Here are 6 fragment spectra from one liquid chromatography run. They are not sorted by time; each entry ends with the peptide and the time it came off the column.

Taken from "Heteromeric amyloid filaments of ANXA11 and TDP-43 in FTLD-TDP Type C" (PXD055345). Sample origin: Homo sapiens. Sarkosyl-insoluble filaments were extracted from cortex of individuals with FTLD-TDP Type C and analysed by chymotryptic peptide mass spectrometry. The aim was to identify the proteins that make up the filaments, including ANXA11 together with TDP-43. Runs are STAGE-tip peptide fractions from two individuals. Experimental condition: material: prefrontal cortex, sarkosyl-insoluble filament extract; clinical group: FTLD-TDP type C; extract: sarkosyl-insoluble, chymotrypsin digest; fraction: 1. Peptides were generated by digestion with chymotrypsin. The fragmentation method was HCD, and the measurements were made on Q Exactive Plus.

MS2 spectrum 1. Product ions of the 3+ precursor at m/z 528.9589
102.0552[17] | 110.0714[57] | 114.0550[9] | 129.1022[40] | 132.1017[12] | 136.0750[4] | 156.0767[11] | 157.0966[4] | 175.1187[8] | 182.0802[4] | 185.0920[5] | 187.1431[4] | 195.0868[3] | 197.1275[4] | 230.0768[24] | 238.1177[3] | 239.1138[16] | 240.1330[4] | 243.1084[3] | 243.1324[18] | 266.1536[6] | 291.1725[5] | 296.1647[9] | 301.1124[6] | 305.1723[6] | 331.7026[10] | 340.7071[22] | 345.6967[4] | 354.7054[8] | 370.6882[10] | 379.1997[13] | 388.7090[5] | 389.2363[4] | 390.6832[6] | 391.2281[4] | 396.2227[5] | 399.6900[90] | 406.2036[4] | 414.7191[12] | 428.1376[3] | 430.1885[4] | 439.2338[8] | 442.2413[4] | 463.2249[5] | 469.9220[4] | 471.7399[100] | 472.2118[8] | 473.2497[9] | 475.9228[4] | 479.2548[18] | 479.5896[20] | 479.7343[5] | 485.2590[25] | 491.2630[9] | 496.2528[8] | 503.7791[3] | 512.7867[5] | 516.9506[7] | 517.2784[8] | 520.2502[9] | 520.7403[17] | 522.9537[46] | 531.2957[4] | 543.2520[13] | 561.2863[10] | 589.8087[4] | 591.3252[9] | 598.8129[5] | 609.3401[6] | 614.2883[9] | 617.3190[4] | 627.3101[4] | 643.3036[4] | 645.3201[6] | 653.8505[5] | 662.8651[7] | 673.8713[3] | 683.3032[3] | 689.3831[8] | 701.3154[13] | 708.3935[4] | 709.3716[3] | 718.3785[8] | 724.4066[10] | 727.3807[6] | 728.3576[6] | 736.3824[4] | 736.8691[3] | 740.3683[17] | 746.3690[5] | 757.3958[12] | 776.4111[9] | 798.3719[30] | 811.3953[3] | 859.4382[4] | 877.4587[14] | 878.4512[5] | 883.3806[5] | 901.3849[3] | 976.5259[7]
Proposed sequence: HTEKLVTSKGDKEL
Confidence: near certain
Could also be: -
What each peak is: y1 132.1017 | y3 389.2363 | y5 561.2863 | y6 689.3831 | y7 776.4111 | y7++ 388.7090 | y8 877.4587 | y8++ 439.2338 | y9 976.5259 | y12++ 673.8713 | y13++ 724.4066 | b2 239.1138 | b4 496.2528 | b5 609.3401 | b5++ 305.1723 | b6 708.3935 | b6++ 354.7054 | b9++ 512.7867 | b11++ 598.8129 | b12++ 662.8651 | b13++ 727.3807 | y2-H2O 243.1324 | y8-H2O 859.4382 | b5-H2O 591.3252 | b5-H2O++ 296.1647 | b6-H2O++ 345.6967 | b7-H2O++ 396.2227 | b9-H2O++ 503.7791 | b11-H2O++ 589.8087 | b12-H2O++ 653.8505 | b13-H2O++ 718.3785 | parent-H2O+++ 522.9537 | int(GDKE) 430.1885 | E immonium 102.0552 | H immonium 110.0714
Eluted at 17.9 min

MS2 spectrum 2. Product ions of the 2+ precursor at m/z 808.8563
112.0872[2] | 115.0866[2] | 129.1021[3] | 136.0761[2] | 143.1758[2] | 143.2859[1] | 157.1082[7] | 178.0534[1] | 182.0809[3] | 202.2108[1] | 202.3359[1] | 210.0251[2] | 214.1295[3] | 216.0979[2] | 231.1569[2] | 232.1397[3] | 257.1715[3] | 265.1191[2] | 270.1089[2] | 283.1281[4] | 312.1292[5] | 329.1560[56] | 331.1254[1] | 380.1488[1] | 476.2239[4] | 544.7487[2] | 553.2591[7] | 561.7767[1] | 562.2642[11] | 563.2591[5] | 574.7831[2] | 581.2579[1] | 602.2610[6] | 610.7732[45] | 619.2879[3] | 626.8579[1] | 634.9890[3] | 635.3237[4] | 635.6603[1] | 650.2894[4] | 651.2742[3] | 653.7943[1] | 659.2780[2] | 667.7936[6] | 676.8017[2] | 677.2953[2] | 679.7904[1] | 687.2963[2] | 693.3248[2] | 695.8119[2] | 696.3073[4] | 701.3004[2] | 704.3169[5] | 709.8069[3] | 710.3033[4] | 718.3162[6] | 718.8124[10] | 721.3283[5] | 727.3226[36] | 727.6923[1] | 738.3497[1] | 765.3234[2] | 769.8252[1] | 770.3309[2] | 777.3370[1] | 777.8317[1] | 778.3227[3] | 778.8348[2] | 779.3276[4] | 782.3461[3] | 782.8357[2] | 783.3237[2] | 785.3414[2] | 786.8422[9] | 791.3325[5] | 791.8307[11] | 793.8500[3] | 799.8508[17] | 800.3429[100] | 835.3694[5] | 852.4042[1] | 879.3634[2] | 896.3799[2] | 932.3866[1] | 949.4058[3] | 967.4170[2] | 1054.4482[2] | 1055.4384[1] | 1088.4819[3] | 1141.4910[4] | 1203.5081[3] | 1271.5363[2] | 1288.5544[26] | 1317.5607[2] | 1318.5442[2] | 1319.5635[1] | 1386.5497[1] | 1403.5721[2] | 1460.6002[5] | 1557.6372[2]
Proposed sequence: RGDFSSANNRDNTY
Confidence: near certain
Could also be: -
What each peak is: y1 182.0809 | y2 283.1281 | y6 782.3461 | y7 896.3799 | y8 967.4170 | y9 1054.4482 | y10 1141.4910 | y11 1288.5544 | y12 1403.5721 | y13 1460.6002 | b2 214.1295 | b3 329.1560 | b4 476.2239 | b5 563.2591 | b6 650.2894 | b7 721.3283 | b8 835.3694 | b9 949.4058 | b10++ 553.2591 | b11++ 610.7732 | b12++ 667.7936 | b13++ 718.3162 | y2-H2O 265.1191 | y3-NH3 380.1488 | y5-NH3 651.2742 | y6-NH3 765.3234 | y7-NH3 879.3634 | y11-NH3 1271.5363 | y12-NH3 1386.5497 | b3-NH3 312.1292 | b9-NH3 932.3866 | b10-NH3 1088.4819 | b10-NH3++ 544.7487 | b11-NH3 1203.5081 | b11-NH3++ 602.2610 | b12-NH3 1317.5607 | b12-NH3++ 659.2780 | b13-NH3++ 709.8069 | a7 693.3248 | parent-H2O++ 799.8508 | parent-NH3++ 800.3429 | int(NT) 216.0979 | int(DNT) 331.1254 | R-NH3 immonium 112.0872 | Y immonium 136.0761 | b13-NH3++ M+1 710.3033
Eluted at 20.6 min

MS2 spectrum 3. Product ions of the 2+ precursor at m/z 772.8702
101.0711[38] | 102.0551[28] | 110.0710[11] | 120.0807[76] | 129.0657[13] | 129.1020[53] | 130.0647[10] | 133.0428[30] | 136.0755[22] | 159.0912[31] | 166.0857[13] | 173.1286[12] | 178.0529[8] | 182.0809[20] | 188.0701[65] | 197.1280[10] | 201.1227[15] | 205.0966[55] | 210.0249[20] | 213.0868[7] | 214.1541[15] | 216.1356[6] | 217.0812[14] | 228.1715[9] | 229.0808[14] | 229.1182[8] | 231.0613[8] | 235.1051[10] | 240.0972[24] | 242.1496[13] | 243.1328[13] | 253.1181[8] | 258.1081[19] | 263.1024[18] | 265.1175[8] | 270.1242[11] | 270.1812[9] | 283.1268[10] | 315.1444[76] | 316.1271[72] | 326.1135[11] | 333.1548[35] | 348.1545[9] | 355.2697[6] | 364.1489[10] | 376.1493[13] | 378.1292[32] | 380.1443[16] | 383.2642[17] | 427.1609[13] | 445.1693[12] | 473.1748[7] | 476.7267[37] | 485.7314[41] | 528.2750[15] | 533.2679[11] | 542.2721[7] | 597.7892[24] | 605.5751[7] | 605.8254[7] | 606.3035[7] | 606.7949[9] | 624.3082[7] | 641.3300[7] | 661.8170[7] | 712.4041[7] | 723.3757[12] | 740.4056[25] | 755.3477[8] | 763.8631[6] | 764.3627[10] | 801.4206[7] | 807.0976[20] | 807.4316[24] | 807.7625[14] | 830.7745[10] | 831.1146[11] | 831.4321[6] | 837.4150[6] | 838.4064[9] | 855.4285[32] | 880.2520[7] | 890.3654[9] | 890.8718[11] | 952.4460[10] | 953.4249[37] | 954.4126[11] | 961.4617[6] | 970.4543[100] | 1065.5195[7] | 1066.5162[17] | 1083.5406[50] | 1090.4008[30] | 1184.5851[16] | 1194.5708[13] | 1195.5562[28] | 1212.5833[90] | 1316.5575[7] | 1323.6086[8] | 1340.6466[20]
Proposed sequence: QLNREVDDLEQW
Confidence: near certain
Could also be: -
What each peak is: y1 205.0966 | y2 333.1548 | b2 242.1496 | b5 641.3300 | b6 740.4056 | b7 855.4285 | b8 970.4543 | b8++ 485.7314 | b9 1083.5406 | b9++ 542.2721 | b10 1212.5833 | b10++ 606.7949 | b11 1340.6466 | y2-H2O 315.1444 | y2-NH3 316.1271 | y3-NH3 445.1693 | b5-NH3 624.3082 | b6-NH3 723.3757 | b7-H2O 837.4150 | b7-NH3 838.4064 | b8-H2O 952.4460 | b8-NH3 953.4249 | b8-H2O++ 476.7267 | b9-NH3 1066.5162 | b9-H2O++ 533.2679 | b10-H2O 1194.5708 | b10-NH3 1195.5562 | b10-H2O++ 597.7892 | b11-NH3 1323.6086 | b11-H2O++ 661.8170 | a1 101.0711 | a2 214.1541 | a6 712.4041 | a10 1184.5851 | parent-H2O++ 763.8631 | parent-NH3++ 764.3627 | int(EV-CO) 201.1227 | int(EV) 229.1182 | int(DD) 231.0613 | int(EQ-H2O) 240.0972 | int(LE) 243.1328 | int(EQ) 258.1081 | E immonium 102.0551 | W immonium 159.0912
Eluted at 81.2 min

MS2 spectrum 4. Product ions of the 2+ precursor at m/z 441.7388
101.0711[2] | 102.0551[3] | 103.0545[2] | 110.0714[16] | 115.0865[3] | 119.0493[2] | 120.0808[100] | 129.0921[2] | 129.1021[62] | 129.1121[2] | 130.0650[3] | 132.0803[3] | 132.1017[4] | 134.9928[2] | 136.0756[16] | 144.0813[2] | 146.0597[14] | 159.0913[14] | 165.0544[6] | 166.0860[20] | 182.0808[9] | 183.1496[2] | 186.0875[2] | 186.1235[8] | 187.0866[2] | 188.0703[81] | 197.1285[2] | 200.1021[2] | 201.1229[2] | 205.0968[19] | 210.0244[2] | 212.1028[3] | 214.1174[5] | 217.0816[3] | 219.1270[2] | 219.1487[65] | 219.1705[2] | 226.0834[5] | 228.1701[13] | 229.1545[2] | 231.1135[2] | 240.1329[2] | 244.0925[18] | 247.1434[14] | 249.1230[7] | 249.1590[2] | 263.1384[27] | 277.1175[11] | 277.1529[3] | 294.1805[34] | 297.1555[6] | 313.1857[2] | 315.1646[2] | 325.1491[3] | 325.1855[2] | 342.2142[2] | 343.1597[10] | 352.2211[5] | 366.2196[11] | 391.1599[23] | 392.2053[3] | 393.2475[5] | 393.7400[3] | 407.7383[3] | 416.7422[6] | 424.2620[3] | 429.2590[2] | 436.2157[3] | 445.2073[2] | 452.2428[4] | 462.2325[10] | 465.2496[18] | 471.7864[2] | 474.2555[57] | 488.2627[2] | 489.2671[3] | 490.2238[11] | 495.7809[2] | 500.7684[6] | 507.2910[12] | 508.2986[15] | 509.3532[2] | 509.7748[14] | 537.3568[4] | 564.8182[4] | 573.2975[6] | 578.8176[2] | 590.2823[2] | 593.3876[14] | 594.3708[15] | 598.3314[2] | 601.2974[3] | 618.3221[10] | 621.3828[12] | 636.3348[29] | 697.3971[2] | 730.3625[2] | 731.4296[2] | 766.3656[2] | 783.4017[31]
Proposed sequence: VFENVKF
Confidence: near certain
Could also be: -
What each peak is: y1 166.0860 | y2 294.1805 | y3 393.2475 | y4 507.2910 | y5 636.3348 | y6 783.4017 | y6++ 392.2053 | b2 247.1434 | b4 490.2238 | y2-NH3 277.1529 | y5-H2O 618.3221 | a2 219.1487 | a4 462.2325 | int(ENV-H2O) 325.1491 | int(NVK) 342.2142 | int(ENV) 343.1597 | int(FEN) 391.1599 | E immonium 102.0551 | F immonium 120.0808
Eluted at 69.5 min

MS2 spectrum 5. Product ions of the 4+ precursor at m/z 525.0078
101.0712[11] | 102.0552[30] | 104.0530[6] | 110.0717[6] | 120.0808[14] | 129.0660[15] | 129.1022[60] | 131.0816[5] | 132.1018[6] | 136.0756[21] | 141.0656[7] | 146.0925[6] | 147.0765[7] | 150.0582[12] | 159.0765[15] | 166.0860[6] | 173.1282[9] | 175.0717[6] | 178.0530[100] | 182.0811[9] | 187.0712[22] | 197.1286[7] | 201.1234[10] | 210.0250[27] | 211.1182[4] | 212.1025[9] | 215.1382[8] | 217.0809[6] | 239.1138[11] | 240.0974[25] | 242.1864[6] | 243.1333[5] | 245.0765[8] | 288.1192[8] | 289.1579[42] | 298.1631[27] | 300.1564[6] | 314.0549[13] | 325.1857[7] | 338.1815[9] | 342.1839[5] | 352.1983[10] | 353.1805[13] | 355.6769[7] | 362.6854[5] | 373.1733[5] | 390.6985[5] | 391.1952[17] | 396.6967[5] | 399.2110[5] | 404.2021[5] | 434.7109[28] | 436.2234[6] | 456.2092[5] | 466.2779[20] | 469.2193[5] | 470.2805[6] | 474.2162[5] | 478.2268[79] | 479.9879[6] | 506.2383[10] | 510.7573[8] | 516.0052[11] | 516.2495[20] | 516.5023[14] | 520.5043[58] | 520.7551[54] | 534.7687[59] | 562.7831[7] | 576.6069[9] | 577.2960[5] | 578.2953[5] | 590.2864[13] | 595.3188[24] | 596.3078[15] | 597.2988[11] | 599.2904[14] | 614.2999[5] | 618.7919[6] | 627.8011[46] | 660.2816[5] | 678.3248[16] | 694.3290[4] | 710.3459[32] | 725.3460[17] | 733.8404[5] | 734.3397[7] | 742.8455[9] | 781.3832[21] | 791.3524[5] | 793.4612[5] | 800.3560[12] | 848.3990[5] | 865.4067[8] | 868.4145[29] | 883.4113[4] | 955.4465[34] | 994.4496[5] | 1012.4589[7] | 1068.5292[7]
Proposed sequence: QQLKDETGELSSADEKRY
Confidence: near certain
Could also be: -
What each peak is: y1 182.0811 | y2 338.1815 | y3 466.2779 | y4 595.3188 | y4++ 298.1631 | y5 710.3459 | y5++ 355.6769 | y6 781.3832 | y6++ 391.1952 | y7 868.4145 | y7++ 434.7109 | y8 955.4465 | y8++ 478.2268 | y9 1068.5292 | y9++ 534.7687 | y10++ 599.2904 | y11++ 627.8011 | y12++ 678.3248 | y13++ 742.8455 | y14++ 800.3560 | y15+++ 576.6069 | y16+++ 614.2999 | y4-NH3 578.2953 | y4-H2O++ 289.1579 | y8-H2O++ 469.2193 | y10-H2O++ 590.2864 | y11-H2O++ 618.7919 | y13-H2O++ 733.8404 | y13-NH3++ 734.3397 | y14-H2O++ 791.3524 | b2-H2O 239.1138 | b2-NH3 240.0974 | b3-H2O 352.1983 | b3-NH3 353.1805 | b5-NH3 596.3078 | b6-NH3 725.3460 | b6-H2O++ 362.6854 | b8-NH3 883.4113 | b9-NH3 1012.4589 | b9-H2O++ 506.2383 | b10-H2O++ 562.7831 | a1 101.0712 | parent-H2O++++ 520.5043 | parent-NH3++++ 520.7551 | int(TG-CO) 131.0816 | int(TG-H2O) 141.0656 | int(SS-CO) 147.0765 | int(TG) 159.0765 | int(LS-CO) 173.1282 | int(SS) 175.0717 | int(GE) 187.0712 | int(LS) 201.1234 | int(EL-CO) 215.1382 | int(DE-CO) 217.0809 | int(LK) 242.1864 | int(EL) 243.1333 | int(DE) 245.0765 | int(ETG) 288.1192 | int(GEL) 300.1564 | int(KDE) 373.1733 | int(KDET) 474.2162 | E immonium 102.0552 | Y immonium 136.0756
Eluted at 39.3 min

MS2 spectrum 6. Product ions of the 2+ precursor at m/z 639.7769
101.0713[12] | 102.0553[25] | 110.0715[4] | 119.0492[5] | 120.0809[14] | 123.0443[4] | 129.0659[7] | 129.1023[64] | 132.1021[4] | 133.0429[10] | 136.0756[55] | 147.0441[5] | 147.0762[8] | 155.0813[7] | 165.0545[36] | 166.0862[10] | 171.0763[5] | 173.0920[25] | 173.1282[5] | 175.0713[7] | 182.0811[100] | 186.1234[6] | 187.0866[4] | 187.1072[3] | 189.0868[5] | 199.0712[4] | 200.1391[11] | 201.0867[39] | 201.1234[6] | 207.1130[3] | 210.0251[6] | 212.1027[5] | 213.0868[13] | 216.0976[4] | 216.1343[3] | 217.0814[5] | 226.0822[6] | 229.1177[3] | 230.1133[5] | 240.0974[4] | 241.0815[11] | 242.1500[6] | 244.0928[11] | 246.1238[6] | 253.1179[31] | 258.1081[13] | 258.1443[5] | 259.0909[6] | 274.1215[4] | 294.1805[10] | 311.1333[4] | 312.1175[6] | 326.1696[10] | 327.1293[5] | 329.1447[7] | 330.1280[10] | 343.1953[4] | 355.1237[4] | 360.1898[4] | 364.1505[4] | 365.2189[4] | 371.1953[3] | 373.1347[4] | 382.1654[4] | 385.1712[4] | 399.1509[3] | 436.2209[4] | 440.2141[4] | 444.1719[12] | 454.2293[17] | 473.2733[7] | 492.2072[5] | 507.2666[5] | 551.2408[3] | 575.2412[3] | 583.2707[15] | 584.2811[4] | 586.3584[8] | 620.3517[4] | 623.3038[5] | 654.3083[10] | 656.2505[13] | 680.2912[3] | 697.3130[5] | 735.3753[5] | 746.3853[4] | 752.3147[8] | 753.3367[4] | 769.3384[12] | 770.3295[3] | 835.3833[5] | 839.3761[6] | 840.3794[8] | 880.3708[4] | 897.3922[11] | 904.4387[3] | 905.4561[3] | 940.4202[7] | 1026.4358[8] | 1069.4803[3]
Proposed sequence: AEENPDLQEAY
Confidence: near certain
Could also be: -
What each peak is: y1 182.0811 | y2 253.1179 | y5 623.3038 | y7 835.3833 | b2 201.0867 | b3 330.1280 | b4 444.1719 | b6 656.2505 | b7 769.3384 | b8 897.3922 | b9 1026.4358 | y3-H2O 364.1505 | y4-H2O 492.2072 | b3-H2O 312.1175 | b7-NH3 752.3147 | b8-NH3 880.3708 | a2 173.0920 | int(QEA-H2O) 311.1333 | int(PDL) 326.1696 | int(NPD) 327.1293 | int(QEA) 329.1447 | int(EEN-H2O) 355.1237 | int(EEN) 373.1347 | int(NPDL) 440.2141 | int(PDLQ) 454.2293 | int(PDLQE) 583.2707 | int(PDLQEA) 654.3083 | Q immonium 101.0713 | E immonium 102.0553 | Y immonium 136.0756
Eluted at 51.5 min